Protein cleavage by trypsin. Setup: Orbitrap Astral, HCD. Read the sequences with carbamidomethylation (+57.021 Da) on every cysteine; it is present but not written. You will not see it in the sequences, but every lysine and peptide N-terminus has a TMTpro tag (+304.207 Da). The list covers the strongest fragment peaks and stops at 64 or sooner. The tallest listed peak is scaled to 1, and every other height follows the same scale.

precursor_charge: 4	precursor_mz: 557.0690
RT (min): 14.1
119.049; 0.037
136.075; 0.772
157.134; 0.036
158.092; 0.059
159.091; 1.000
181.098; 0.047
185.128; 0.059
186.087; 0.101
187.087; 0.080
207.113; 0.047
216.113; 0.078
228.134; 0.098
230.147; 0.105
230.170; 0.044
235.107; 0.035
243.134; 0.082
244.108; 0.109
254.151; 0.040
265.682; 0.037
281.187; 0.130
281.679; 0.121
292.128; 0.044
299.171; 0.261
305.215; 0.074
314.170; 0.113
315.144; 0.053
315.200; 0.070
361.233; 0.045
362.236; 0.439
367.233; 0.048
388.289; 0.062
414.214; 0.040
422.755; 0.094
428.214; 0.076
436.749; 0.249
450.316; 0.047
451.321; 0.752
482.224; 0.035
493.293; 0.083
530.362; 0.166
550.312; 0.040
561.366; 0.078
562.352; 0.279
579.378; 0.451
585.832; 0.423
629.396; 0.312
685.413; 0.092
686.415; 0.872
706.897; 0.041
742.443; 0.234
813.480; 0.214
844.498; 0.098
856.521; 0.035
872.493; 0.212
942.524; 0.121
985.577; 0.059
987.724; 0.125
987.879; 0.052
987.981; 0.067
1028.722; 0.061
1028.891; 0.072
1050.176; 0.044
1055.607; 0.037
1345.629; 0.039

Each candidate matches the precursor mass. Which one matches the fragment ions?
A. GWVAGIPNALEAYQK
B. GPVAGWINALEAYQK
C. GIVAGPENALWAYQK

Option B: GPVAGWINALEAYQK. Matching the b and y ions to the spectrum gives 8 for A, 11 for B and 5 for C.

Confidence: 99%
Peak assignments: 451.321 is y1, 579.378 is y2, 742.443 is y3, 813.480 is y4, 942.524 is y5, 1055.607 is y6, 362.236 is b1, 629.396 is b4, 686.415 is b5, 872.493 is b6, 985.577 is b7, 561.366 is y2-H2O, 562.352 is y2-NH3, 281.679 is y2-NH3^2, 530.362 is a3, 844.498 is a6, 157.134 is AL-CO internal, 158.092 is NA-CO internal, 185.128 is AL internal, 186.087 is NA internal, 207.113 is AY-CO internal, 216.113 is GW-CO internal, 228.134 is IN internal, 235.107 is AY internal, 243.134 is LE internal, 244.108 is GW internal, 292.128 is YQ internal, 299.171 is INA internal, 314.170 is ALE internal, 315.144 is AGW internal, 414.214 is WIN internal, 428.214 is NALE internal, 136.075 is imm. Y, 159.091 is imm. W, 305.215 is cleaved tag